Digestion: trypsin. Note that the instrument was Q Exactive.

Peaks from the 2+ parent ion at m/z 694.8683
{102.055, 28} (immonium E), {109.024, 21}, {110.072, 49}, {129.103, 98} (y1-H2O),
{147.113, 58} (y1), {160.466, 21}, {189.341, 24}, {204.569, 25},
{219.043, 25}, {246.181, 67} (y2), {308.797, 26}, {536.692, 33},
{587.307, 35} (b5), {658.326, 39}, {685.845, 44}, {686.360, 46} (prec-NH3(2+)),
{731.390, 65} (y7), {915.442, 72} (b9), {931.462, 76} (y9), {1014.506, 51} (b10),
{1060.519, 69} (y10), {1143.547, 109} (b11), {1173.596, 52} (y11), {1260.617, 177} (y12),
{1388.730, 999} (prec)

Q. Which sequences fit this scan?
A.
#1 KSLEEAGAEVEVK - firm, 99%

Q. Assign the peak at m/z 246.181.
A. m/z 246.181 corresponds to y2, i.e. the last 2 residues (VK), charge 1+.

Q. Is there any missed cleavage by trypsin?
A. The peptide has 1, after K1.

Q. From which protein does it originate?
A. Large ribosomal subunit protein bL12 (rplL, P0A299, Salmonella typhimurium), residues 109 to 121 (shared; other genes: 1).